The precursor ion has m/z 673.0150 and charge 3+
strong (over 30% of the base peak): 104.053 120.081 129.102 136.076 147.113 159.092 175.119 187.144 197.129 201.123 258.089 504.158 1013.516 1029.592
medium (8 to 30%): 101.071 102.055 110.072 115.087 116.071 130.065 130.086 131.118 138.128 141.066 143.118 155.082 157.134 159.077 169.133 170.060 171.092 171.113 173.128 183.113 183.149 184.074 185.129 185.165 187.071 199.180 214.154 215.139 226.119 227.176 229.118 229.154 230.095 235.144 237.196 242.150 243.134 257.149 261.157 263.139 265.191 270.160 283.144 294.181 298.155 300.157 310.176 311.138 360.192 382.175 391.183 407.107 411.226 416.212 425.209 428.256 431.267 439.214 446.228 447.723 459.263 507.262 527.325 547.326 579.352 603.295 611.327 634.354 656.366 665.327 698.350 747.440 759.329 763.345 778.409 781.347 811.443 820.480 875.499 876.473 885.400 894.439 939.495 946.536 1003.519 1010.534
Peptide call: GKHDAANSILAGALSGM(ox)LFK (confidence 90%)
Mass error: -11.4 ppm
Share of listed intensity explained: 27%
Cleavages seen: 9 of 19
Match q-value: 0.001
Protein: Mitochondrial import inner membrane translocase subunit tim23 (tim23, U9W395)
Taxon: Neurospora crassa
Neutral mass: 2016.023 Da
Order not shown by the fragments: G1-S8, G12-A13, G16-L18
Peak assignments: 104.053 is immonium M | 110.072 is immonium H | 120.081 is immonium F | 129.102 is y1-H2O | 130.086 is y1-NH3 | 147.113 is y1 | 294.181 is y2 | 382.175 is b8-H2O^2+ | 391.183 is b8^2+ | 439.214 is b9-NH3^2+ | 447.723 is b9^2+ | 547.326 is y5-CH4SO | 611.327 is y5 | 634.354 is y6-CH4SO | 698.350 is y6 | 747.440 is y7-CH4SO | 763.345 is b8-H2O | 781.347 is b8 | 811.443 is y7 | 875.499 is y9-CH4SO | 894.439 is b9 | 939.495 is y9 | 946.536 is y10-CH4SO | 1010.534 is y10

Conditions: This one is from Neurospora crassa. Protein cleavage by trypsin. The experiment used Q Exactive as its mass spectrometer.